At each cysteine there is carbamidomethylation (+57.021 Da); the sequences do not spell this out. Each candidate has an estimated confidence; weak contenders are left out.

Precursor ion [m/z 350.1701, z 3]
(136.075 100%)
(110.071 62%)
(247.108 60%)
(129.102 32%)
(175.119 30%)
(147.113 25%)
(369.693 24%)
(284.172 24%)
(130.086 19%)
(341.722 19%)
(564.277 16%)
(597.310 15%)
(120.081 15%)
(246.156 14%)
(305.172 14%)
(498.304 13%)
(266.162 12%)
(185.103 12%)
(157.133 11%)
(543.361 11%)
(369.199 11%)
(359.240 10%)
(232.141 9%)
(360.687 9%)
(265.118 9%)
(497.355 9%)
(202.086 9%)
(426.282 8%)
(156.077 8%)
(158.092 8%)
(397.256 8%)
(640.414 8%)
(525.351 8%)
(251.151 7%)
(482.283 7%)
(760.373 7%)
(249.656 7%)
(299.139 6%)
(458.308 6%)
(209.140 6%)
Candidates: {"EYEETLHK": "good", "EYEETIHK": "speculative"}
The sequence fits with Ile and with Leu.
Elemental formula: C46H69N11O17 | Monoisotopic mass: 1047.4873 Da | Precursor mass error: +1.1 ppm | Share of listed intensity explained: 52% | Bonds covered: 4 of 7 | Neutral mass: 1047.488 Da | Order not shown by the fragments: E1-E4
Peaks accounted for (best match): y1 (147.11); y2 (284.17); y3 (397.26); y4 (498.30); y4²⁺ (249.66); y1-H2O (129.10); y1-NH3 (130.09); y2-H2O (266.16); y5-H2O²⁺ (305.17); y6-H2O²⁺ (369.69); a2 (265.12); internal-LH (251.15); immonium H (110.07); immonium Y (136.08)

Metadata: Proteins were proteolysed with trypsin. How were the spectra acquired? On Orbitrap Exploris 480, using HCD.